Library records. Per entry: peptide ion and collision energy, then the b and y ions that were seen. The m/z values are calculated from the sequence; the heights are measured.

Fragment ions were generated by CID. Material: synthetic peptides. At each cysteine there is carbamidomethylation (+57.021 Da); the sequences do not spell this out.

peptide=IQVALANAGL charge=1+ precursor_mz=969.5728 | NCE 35
(341.218,10) = b3, (412.255,50) = b4, (445.241,20) = y5, (525.340,90) = b5, (558.325,80) = y6, (596.377,230) = b6,
(629.362,90) = y7, (710.420,210) = b7, (728.430,130) = y8, (781.457,999) = b8, (838.478,380) = b9, (856.489,40) = y9

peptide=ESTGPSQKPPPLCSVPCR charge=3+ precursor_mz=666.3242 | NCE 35
(216.605,20) = y3++, (375.151,30) = b4, (389.670,100) = y6++, (432.202,440) = y3, (472.204,140) = b5, (494.739,30) = y8++,
(505.251,40) = b10++, (531.271,80) = y4, (543.265,140) = y9++, (559.236,30) = b6, (591.792,999) = y10++, (610.320,50) = b12++,
(618.303,220) = y5, (655.839,519) = y11++, (687.294,30) = b7, (690.335,20) = b13++, (719.868,160) = y12++, (733.851,40) = b14++,
(763.384,90) = y13++, (778.333,200) = y6, (783.385,50) = b15++, (811.911,659) = y14++, (815.389,70) = b8, (831.911,10) = b16++,
(840.421,310) = y15++, (891.418,140) = y7, (912.442,20) = b9, (988.470,80) = y8, (1085.523,20) = y9, (1182.576,20) = y10,
(1219.632,10) = b12

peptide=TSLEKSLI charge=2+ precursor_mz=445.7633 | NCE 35
(132.102,80) = y1, (189.087,360) = b2, (245.186,30) = y2, (302.171,30) = b3, (332.218,40) = y3, (351.723,290) = y6++,
(380.216,100) = b7++, (395.239,40) = y7++, (431.214,140) = b4, (460.313,120) = y4, (559.309,30) = b5, (589.356,410) = y5,
(646.341,50) = b6, (702.440,999) = y6, (759.425,579) = b7, (789.472,60) = y7

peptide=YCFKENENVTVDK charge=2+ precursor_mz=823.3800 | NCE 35
(262.140,170) = y2, (324.101,260) = b2, (338.187,20) = y6++, (361.208,150) = y3, (421.679,10) = b6++, (459.730,20) = y8++,
(462.256,450) = y4, (471.170,200) = b3, (486.200,10) = b7++, (543.221,60) = b8++, (561.324,130) = y5, (588.299,140) = y10++,
(592.756,100) = b9++, (599.265,120) = b4, (643.280,70) = b10++, (661.833,559) = y11++, (675.367,360) = y6, (728.307,310) = b5,
(741.848,450) = y12++, (750.327,100) = b12++, (804.410,160) = y7, (842.350,90) = b6, (918.453,659) = y8, (971.393,220) = b7,
(1047.495,999) = y9, (1085.436,50) = b8, (1175.590,539) = y10, (1184.504,430) = b9, (1285.552,150) = b10, (1322.659,629) = y11,
(1384.620,320) = b11, (1482.689,40) = y12, (1499.647,350) = b12

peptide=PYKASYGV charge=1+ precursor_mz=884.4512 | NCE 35
(261.123,40) = b2, (389.218,230) = b3, (460.255,290) = b4, (496.240,10) = y5, (547.287,170) = b5, (624.335,250) = y6,
(710.351,999) = b6, (767.372,430) = b7, (787.398,70) = y7

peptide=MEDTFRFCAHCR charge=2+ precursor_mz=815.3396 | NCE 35
(335.150,20) = y2, (472.209,40) = y3, (503.727,20) = y7++, (543.246,60) = y4, (544.220,10) = b8++, (577.261,40) = y8++,
(579.739,10) = b9++, (627.785,999) = y9++, (648.268,40) = b10++, (685.298,470) = y10++, (703.276,60) = y5, (728.284,40) = b11++,
(749.819,20) = y11++, (780.334,50) = b6, (850.345,170) = y6, (927.403,20) = b7, (1087.434,30) = b8, (1158.471,50) = b9,
(1295.530,70) = b10, (1455.560,30) = b11

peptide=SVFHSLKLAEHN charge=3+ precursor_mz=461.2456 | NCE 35
(187.108,90) = b2, (270.120,30) = y2, (292.145,40) = y5++, (356.193,30) = y6++, (399.162,380) = y3, (412.735,20) = y7++,
(470.199,80) = y4, (471.235,30) = b4, (492.287,10) = b9++, (524.780,120) = y9++, (556.809,20) = b10++, (558.267,10) = b5,
(583.283,110) = y5, (598.315,999) = y10++, (625.338,130) = b11++, (647.849,30) = y11++, (671.351,40) = b6, (711.378,10) = y6,
(799.446,30) = b7, (911.495,50) = y8, (912.530,20) = b8

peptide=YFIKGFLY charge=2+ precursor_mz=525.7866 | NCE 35
(182.081,300) = y1, (295.165,90) = y2, (311.139,450) = b2, (424.223,90) = b3, (435.250,80) = b7++, (499.255,50) = y4,
(552.318,30) = b4, (627.350,180) = y5, (740.434,999) = y6, (756.408,130) = b6, (869.492,849) = b7, (887.503,60) = y7